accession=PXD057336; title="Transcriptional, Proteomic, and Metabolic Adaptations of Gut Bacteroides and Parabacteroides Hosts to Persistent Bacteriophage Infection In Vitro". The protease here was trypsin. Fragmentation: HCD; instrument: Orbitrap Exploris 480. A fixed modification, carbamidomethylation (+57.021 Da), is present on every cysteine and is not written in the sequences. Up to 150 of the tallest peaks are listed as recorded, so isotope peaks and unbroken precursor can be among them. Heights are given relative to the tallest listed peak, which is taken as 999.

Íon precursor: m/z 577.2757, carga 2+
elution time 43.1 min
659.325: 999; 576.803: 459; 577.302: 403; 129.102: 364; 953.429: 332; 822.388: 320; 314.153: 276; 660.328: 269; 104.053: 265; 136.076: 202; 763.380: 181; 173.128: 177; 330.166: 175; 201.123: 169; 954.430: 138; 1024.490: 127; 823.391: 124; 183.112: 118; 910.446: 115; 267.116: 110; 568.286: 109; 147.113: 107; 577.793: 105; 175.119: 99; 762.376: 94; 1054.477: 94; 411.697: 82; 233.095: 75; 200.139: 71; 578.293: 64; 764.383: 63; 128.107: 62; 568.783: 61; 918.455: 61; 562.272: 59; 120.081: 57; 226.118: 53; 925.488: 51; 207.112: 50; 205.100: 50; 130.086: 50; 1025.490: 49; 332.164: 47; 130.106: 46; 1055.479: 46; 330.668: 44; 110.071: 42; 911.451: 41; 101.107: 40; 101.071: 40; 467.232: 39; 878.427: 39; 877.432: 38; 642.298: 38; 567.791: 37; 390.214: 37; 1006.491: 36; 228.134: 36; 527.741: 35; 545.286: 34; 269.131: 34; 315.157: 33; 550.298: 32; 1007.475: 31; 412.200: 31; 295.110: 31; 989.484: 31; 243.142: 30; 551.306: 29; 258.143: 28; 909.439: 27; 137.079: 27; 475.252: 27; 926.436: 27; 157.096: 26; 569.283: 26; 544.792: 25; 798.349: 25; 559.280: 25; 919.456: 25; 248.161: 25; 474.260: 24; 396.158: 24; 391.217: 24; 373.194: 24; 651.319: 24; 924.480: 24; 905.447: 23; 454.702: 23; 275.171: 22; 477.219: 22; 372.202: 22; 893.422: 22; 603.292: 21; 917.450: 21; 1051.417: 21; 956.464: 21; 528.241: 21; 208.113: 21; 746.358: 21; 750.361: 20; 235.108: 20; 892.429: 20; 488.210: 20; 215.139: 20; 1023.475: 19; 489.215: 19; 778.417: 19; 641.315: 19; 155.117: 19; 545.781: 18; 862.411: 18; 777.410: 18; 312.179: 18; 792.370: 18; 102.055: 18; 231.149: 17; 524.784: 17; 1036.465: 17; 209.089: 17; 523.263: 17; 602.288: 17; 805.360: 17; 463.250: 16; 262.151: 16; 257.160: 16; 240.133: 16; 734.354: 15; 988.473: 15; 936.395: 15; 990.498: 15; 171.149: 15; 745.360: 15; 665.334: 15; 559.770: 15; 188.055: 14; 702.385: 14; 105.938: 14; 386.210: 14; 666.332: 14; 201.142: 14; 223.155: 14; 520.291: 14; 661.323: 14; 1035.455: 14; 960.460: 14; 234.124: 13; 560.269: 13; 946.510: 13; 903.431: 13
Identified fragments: y1+ at 175.119 | y2+ at 312.179 | y4+ at 562.272 | y5+ at 659.325 | y5++ at 330.166 | y6+ at 822.388 | y6++ at 411.697 | y7+ at 953.429 | y7++ at 477.219 | y8+ at 1054.477 | y8++ at 527.741 | b2+ at 201.123 | b3+ at 332.164 | y5-H2O+ at 641.315 | y5-NH3+ at 642.298 | y6-NH3+ at 805.360 | y7-NH3+ at 936.395 | y8-H2O+ at 1036.465 | b2-H2O+ at 183.112 | b3-H2O+ at 314.153 | a2+ at 173.128 | internal-TM-CO at 205.100 | internal-TM at 233.095 | internal-MY-CO at 267.116 | internal-MY at 295.110 | internal-TMY at 396.158 | Imm-M at 104.053 | Imm-H at 110.071 | Imm-Y at 136.076 | Imm-Y isotope at 137.079 | b3-H2O+ isotope at 315.157 | y5++ isotope at 330.668 | y6++ isotope at 412.200 | y8++ isotope at 528.241 | y5+ isotope at 660.328 | y6+ isotope at 823.391 | y7+ isotope at 954.430 | y8+ isotope at 1055.479
Matches:
- VTMYPSYHR	very high
Modifications: none; Formula: C52H76N14O14S; Error: -1.5 ppm; Matched intensity: 49%; Backbone bonds with an ion: 7 of 8; Measured neutral mass: 1152.537 Da; Stretches of unproven order: S6-Y7